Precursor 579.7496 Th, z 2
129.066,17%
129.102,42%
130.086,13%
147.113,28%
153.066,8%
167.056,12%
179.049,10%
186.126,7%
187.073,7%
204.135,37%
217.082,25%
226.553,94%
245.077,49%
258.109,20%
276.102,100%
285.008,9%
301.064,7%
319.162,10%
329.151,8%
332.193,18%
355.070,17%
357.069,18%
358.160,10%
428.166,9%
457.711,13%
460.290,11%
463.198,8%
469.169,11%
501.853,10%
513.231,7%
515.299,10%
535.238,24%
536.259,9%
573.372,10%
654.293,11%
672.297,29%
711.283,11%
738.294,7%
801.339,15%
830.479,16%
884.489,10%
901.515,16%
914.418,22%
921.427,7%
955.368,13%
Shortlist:
* DELEHSEDGK | 0.99
Theoretical neutral mass: 1157.4837 Da
Explained intensity: 43%
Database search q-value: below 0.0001
Protein: Methionine--tRNA ligase (metG, H9UC66)
Location: 136-145
Organism: Fervidobacterium pennivorans
Measured neutral mass: 1157.485 Da
Peptide ends: one end was not made by the enzyme
Residues whose order the peaks leave open: D1-E2, S6-E7
Annotation:
| m/z | ion |
|---|---|
| 147.113 | y1 |
| 204.135 | y2 |
| 319.162 | y3 |
| 535.238 | y5 |
| 672.297 | y6 |
| 801.339 | y7 |
| 914.418 | y8 |
| 457.711 | y8^2 |
| 245.077 | b2 |
| 358.160 | b3 |
| 955.368 | b8 |
| 129.102 | y1-18 |
| 130.086 | y1-17 |
| 186.126 | y2-18 |
| 654.293 | y6-18 |
| 513.231 | y9-18^2 |
| 217.082 | a2 |
| 469.169 | HSED internal |

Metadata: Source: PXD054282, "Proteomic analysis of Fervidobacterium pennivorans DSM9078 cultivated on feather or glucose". The sample originates from Fervidobacterium pennivorans DSM 9078. Sample details: strain: DSM 9078; genome: CP003260. The proteins were cleaved with trypsin. Acquisition was done on Orbitrap Exploris 480.